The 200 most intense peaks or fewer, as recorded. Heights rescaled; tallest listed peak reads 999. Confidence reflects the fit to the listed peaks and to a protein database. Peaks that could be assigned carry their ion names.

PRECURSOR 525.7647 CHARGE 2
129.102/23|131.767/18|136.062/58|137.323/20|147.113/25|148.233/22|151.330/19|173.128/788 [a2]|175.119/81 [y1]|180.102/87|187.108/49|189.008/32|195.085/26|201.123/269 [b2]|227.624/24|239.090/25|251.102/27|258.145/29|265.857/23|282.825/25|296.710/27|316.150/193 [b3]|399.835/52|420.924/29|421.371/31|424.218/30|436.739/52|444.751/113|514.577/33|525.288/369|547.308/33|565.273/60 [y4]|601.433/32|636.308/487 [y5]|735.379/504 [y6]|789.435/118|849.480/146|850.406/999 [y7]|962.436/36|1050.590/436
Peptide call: SLDVANFER, probability 99%
Elemental formula: C45H71N13O16; Intensity explained: 62%; Bonds covered: 5 of 8; Precursor neutral mass: 1049.515 Da

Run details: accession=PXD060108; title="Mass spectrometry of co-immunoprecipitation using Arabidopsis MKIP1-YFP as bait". The sample was taken from Arabidopsis thaliana. The sample: strain: Col-0; extract: anti-YFP co-immunoprecipitate. Proteolysis: trypsin. Spectrometer: Q Exactive. Processing: isotope clusters collapsed and converted to charge 1; other peaks left as measured.